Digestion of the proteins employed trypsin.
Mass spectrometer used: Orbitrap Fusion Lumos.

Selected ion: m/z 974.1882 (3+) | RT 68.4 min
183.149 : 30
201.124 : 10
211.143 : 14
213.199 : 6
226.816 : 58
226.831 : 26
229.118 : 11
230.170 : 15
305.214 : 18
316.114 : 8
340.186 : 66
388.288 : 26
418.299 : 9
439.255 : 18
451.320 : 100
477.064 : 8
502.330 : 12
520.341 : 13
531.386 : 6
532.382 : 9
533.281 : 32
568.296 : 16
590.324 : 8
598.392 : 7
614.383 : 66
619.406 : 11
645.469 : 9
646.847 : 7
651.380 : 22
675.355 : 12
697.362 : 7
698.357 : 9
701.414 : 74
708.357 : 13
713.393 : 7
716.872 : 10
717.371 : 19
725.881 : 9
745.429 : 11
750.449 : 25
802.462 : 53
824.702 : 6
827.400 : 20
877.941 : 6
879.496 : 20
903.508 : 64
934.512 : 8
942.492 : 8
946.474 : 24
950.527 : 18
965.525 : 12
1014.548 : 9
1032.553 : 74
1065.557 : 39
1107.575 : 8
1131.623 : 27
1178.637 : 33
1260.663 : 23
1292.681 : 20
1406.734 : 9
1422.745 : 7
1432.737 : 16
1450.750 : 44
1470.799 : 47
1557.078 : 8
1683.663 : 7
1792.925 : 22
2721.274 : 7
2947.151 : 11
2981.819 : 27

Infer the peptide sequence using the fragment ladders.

Precursor record: m/z 974.1882 | charge 3+ | neutral mass 2919.543 Da.

The y ladder begins at 19.018 (water plus a proton) and is read from the C-terminus:
y1 451.320: +432.302 = K(+304.21)
y2 614.383: +163.063 = Y
y3 701.414: +87.031 = S
y4 802.462: +101.048 = T
y5 903.508: +101.046 = T
y6 1032.553: +129.045 = E
y7 1131.623: +99.070 = V
y8 1260.663: +129.040 = E
y10 1470.799: +210.136 = a gap that could be L/I + P
The last y ion falls 1449.75 short of MH+, which corresponds to unidentified residues

b series, N-terminal end first, starting from the mass of a proton (1.007):
b 651.380: +650.373 = unidentified residues
b 750.449: +99.069 = V
b 879.496: +129.047 = E
b 950.527: +71.031 = A
b 1065.557: +115.030 = D
b 1178.637: +113.080 = L/I
b 1292.681: +114.044 = N
b 1450.750: +158.069 = a gap that could be A + S, or G + T

Combined: {650.373}VEADLN{158.069}{210.136}EVETTSYK(tmtpro). These steps give only the mass of each gap. Leu and Ile weigh the same, so both are written L.

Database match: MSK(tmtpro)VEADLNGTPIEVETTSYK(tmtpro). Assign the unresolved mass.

The gap of 650.373 is MSK(tmtpro), calculated 650.375.
The gap of 158.069 is GT, calculated 158.069.
The gap of 210.136 is PI, calculated 210.137.
Whole peptide: calculated 2919.540 Da, measured 2919.543.

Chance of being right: 0.99
Ion assignments:
| m/z | ion |
|---|---|
| 451.320 | y1 +K(tmtpro) |
| 614.383 | y2 +Y |
| 701.414 | y3 +S |
| 802.462 | y4 +T |
| 903.508 | y5 +T |
| 1032.553 | y6 +E |
| 1131.623 | y7 +V |
| 1260.663 | y8 +E |
| 1470.799 | y10 +PI |
| 651.380 | b3 +MSK(tmtpro) |
| 750.449 | b4 +V |
| 879.496 | b5 +E |
| 950.527 | b6 +A |
| 1065.557 | b7 +D |
| 533.281 | b7 2+ |
| 1178.637 | b8 +L |
| 1292.681 | b9 +N |
| 646.847 | b9 2+ |
| 675.355 | b10 2+ +G |
| 1450.750 | b11 +T |
| 725.881 | b11 2+ |
| 1014.548 | y6-H2O |
| 1432.737 | b11-H2O |
| 716.872 | b11-H2O 2+ |
| 717.371 | b11-NH3 2+ |
| 183.149 | int(PI-CO) |
| 201.124 | int(VE-CO) |
| 211.143 | int(PI) |
| 229.118 | int(VE) |
| 316.114 | int(EAD) |
| 340.186 | int(PIE) |
| 439.255 | int(PIEV) |
| 502.330 | int(SK(tmtpro)-H2O) |
| 520.341 | int(SK(tmtpro)) |
| 568.296 | int(PIEVE) |
| 619.406 | int(SK(tmtpro)V) |
| 305.214 | intact tag |